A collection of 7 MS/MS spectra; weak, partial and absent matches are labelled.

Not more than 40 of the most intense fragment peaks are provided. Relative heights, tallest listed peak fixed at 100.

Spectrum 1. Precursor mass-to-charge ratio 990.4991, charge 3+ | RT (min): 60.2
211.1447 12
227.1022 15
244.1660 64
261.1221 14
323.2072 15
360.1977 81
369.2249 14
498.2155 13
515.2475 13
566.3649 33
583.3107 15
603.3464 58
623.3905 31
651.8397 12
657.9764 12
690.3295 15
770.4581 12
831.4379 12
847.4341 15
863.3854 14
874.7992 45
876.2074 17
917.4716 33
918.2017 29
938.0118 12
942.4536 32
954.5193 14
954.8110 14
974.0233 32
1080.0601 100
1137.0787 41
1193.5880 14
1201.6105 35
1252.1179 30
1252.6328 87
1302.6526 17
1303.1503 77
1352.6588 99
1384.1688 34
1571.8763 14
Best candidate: TVYTTENPDLLVLEFRNDTSALDGQR at M+2
Chance of being right: 90%
Modifications: none | Explained intensity: 41% | Order not fixed by the main ion series: T1-V2, P8-D9, L11-E14, F15-D18, T19-D23, G24-R26
Explained peaks: y3 = 360.20; y12++ = 690.33; y8 = 847.43; y16++ = 917.47; y17++ = 974.02; y19++ = 1080.06; y20++ = 1137.08; y21++ = 1201.61; y22++ = 1252.12; y23++ = 1302.65; y23++ isotope = 1303.15; y24++ = 1384.17

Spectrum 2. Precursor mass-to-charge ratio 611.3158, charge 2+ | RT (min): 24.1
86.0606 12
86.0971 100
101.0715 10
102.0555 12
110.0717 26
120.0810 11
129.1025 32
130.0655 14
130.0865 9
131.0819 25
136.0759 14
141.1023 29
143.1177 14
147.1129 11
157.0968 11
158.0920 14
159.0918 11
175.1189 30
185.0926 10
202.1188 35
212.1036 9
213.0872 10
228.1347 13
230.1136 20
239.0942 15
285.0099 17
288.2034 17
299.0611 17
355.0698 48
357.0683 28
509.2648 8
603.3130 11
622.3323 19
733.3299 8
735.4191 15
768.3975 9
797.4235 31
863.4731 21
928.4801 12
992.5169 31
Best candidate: (+57.02)-TAEQLANVYR
Chance of being right: 50%
Other possibilities: something unlisted (50%)
Explained peaks: immonium L/I = 86.10; immonium Q = 101.07; immonium E = 102.06; a1 = 131.08; immonium Y = 136.08; y1-NH3 = 158.09; y1 = 175.12; a2 = 202.12; b2-H2O = 212.10; b2 = 230.11; y5 = 622.33; y6 = 735.42; y7 = 863.47; y8 = 992.52

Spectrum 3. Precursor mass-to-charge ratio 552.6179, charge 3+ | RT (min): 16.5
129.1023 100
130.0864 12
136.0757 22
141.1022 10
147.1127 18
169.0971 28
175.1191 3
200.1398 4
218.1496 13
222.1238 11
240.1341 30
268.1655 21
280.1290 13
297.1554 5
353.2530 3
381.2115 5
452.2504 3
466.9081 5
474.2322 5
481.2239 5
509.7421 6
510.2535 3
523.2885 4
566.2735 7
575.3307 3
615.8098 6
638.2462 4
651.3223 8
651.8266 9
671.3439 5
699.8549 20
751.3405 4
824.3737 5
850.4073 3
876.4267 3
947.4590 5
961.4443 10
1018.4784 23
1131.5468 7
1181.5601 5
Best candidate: EKPAVLGHDE(+57.02)AAYAK
Chance of being right: 35%
Other possibilities: EKPAVLGHD(+57.02)EAAYAK (35%); EKPAVLGH(+57.02)DEAAYAK (5%); something unlisted (25%)
Explained peaks for the first candidate: y1-H2O = 129.10; y1-NH3 = 130.09; immonium Y = 136.08; y1 = 147.11; b3-H2O++ = 169.10; y2-H2O = 200.14; y2 = 218.15; b2-H2O = 240.13; PAV internal = 268.17; y3 = 381.21; y4 = 452.25; y13+++ = 466.91; y8++ = 481.22; y9++ = 509.74; y5 = 523.29; y10++ = 566.27; PAVLGH internal = 575.33; y11++ = 615.81; y12++ = 651.32; y12++ isotope = 651.83; y13++ = 699.85; y7 = 824.37; y8 = 961.44; y10 = 1131.55

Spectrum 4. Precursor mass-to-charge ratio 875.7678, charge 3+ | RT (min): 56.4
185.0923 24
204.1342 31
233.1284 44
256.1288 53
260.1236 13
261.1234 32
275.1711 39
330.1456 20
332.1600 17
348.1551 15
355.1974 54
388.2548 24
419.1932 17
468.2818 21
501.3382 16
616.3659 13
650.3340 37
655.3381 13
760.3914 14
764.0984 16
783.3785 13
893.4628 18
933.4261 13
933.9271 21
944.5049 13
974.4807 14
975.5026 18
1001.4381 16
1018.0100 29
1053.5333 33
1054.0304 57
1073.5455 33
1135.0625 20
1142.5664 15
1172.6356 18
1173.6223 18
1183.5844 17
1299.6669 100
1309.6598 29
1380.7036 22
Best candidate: not identified

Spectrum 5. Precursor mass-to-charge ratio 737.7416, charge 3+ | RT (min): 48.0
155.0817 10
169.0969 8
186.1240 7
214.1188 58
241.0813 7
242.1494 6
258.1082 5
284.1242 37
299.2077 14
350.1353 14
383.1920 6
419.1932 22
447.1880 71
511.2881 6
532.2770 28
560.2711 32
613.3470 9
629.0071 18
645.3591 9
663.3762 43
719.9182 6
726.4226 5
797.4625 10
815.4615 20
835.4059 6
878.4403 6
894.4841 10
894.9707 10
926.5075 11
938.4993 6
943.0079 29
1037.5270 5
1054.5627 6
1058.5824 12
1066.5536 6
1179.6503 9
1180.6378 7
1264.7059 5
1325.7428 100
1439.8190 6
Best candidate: GGVIPT(-18.01)EYIGAIDKGLQEQLK
Chance of being right: 25%
Other possibilities: GGVIPTE(-18.01)YIGAIDKGLQEQLK (5%); something unlisted (70%)
Explained peaks for the first candidate: a3 = 186.12; b3 = 214.12; IGA internal = 242.15; KGL internal = 299.21; y11-NH3++ = 613.35; y5 = 645.36; y7-H2O = 797.46; y7 = 815.46; y16++ = 894.48; y17++ = 943.01; y9 = 1058.58

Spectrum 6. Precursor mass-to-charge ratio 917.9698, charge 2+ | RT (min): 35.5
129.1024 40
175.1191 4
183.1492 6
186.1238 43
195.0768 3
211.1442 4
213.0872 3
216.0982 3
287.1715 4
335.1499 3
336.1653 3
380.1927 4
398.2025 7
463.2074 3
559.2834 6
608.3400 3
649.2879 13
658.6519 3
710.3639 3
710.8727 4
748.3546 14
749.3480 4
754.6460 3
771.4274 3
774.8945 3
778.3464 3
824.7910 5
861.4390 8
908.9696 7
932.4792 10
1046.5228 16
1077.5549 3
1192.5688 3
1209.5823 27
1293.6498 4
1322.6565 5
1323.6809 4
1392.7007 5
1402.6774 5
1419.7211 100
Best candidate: no confident match

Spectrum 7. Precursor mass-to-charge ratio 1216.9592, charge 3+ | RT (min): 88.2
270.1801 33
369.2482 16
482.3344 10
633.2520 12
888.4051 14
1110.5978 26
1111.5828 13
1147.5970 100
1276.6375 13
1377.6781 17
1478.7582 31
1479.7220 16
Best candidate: AVVVLDGQDNVLYSELVNEITTEPN(+0.98)YDAALAALK
Chance of being right: 50%
Other possibilities: something unlisted (50%)
Explained peaks: b3 = 270.18; b4 = 369.25; b5 = 482.33; PN(+0.98)YDAA internal = 633.25; y11 = 1147.60; y12 = 1276.64; y13 = 1377.68; y14 = 1478.76

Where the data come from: Cleavage enzyme: trypsin. Fragmentation was carried out by HCD, with Q Exactive HF as the instrument.